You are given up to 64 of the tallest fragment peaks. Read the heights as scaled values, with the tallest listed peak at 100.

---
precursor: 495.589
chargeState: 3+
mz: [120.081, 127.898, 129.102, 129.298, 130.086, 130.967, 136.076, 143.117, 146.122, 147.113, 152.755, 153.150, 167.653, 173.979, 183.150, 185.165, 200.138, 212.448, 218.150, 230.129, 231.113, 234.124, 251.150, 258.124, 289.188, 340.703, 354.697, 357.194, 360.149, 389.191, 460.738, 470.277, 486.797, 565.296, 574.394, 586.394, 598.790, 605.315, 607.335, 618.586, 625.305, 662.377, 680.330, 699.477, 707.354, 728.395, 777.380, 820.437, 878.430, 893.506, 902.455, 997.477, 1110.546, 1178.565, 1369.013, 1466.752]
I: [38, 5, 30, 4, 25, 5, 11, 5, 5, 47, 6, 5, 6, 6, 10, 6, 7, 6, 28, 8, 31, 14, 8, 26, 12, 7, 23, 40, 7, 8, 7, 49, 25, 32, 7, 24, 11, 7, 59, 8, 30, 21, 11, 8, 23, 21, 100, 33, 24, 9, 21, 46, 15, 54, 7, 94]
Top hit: QFVIHT(-18.01)PDFEAAK
Match probability: 0.45
Explained peaks: 147.113 -> y1; 218.150 -> y2; 289.188 -> y3; 565.296 -> y5; 680.330 -> y6; 777.380 -> y7; 389.191 -> y7++; 997.477 -> y9; 1110.546 -> y10; 605.315 -> y11++; 354.697 -> b6++; 460.738 -> b8++; 598.790 -> b10++; 129.102 -> y1-H2O; 130.086 -> y1-NH3; 200.138 -> y2-H2O; 258.124 -> b2-H2O; 357.194 -> b3-H2O; 470.277 -> b4-H2O; 607.335 -> b5-H2O; 902.455 -> b8-H2O; 1178.565 -> b10-H2O; 625.305 -> b11-H2O++; 251.150 -> int(IH); 120.081 -> imm(F)

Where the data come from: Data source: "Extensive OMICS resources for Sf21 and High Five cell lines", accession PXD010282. Species listed for the study: Spodoptera frugiperda and Trichoplusia ni. Recorded for this sample: strain: High Five; material: cells; extract: tryptic peptides, high pH reversed-phase prefractionated; method: MaxQuant Andromeda peak list, HCD FTMS. The proteins underwent trypsin digestion. These are deconvoluted peaks, so an ion of higher charge, the precursor included, can appear at its 1+ m/z.